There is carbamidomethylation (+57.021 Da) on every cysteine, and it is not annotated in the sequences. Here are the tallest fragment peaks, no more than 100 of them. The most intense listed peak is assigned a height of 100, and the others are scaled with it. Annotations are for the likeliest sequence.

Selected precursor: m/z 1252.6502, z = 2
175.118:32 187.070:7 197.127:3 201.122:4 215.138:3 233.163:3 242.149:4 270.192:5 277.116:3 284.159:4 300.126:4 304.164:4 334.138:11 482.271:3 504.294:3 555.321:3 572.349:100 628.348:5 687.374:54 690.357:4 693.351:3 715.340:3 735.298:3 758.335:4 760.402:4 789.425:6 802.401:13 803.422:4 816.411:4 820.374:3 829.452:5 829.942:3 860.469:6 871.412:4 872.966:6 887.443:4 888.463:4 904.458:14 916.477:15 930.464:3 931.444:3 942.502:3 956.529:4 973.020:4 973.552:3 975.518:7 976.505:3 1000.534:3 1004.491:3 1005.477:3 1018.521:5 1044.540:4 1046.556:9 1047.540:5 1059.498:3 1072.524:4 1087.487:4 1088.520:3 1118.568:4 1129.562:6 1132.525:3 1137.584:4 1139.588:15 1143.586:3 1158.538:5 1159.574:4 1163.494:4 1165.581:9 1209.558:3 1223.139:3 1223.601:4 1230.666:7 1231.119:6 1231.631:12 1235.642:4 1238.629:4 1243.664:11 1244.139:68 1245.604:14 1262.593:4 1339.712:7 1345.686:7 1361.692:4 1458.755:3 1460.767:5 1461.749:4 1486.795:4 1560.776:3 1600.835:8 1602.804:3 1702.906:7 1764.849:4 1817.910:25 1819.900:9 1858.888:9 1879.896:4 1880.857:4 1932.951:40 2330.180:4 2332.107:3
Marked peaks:
y1 175.118
y5 572.349
y6 687.374
y7 802.401
y8 931.444
y9 1044.540
y10 1143.586
y12 1339.712
y13 1486.795
y14 1600.835
b2 270.192
b5 628.348
b7 904.458
b8 1018.521
b9 1165.581
b11 1361.692
b12 1460.767
b14 1702.906
b15 1817.910
b16 1932.951
b18 2+ 1059.498
b20 2330.180
y5-NH3 555.321
y16-NH3 2+ 930.464
b7-NH3 887.443
b10-NH3 1245.604
a9 1137.584
prec-H2O 2+ 1243.664
prec-NH3 2+ 1244.139
int PV 197.127
int FE 277.116
Top candidate: RLPNFFENFPVVLQ[+0.9840]DDQGIVR (0.98)
Calculated monoisotopic mass: 2503.2860 Da; Mass error: -0.0 ppm; Share of listed intensity explained: 59%; Cleavages seen: 13 of 20; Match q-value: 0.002; Precursor neutral mass: 2503.286 Da

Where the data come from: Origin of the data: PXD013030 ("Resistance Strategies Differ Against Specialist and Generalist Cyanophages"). The proteins were cleaved with trypsin. Note that the data were acquired on Q Exactive with HCD fragmentation.